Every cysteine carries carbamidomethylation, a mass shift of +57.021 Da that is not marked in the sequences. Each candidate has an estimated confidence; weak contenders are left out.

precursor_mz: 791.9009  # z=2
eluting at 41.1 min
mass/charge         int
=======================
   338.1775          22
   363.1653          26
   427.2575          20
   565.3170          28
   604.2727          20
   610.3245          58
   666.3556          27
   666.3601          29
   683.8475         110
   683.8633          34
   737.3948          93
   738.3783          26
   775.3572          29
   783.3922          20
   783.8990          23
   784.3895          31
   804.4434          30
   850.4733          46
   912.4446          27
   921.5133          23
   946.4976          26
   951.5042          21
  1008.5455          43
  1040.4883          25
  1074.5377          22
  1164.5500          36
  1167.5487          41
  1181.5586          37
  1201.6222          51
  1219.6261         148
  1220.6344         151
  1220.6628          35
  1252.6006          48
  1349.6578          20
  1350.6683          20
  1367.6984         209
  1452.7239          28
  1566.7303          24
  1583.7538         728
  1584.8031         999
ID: SQFPNSAIATINYR isolated at M+1
Match confidence: possible
Lower-ranked matches: SQFPN[Deamidated]SAIATINYR (unlikely); SQ[Deamidated]FPNSAIATINYR (unlikely)
Observed mass: 1581.787 Da (M+1 peak)
Matched peaks under the best match: 338.1775: y2; 363.1653: b3; 565.3170: y4; 610.3245: y11^2; 666.3556: y5; 683.8633: y12^2; 737.3948: y6; 850.4733: y7; 921.5133: y8; 1008.5455: y9; 1201.6222: y11-18; 1219.6261: y11; 1220.6344: y11 iso1; 1349.6578: y12-17; 1350.6683: y12-17 iso1

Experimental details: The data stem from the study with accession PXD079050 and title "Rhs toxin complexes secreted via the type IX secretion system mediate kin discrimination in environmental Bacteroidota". The sample was taken from Chryseobacterium nematophagum. Recorded for this sample: material: culture supernatant (secreted proteins); genotype: wild type; time: overnight culture; extract: TCA precipitation. Enzyme used for proteolysis: trypsin. Instrument | timsTOF HT.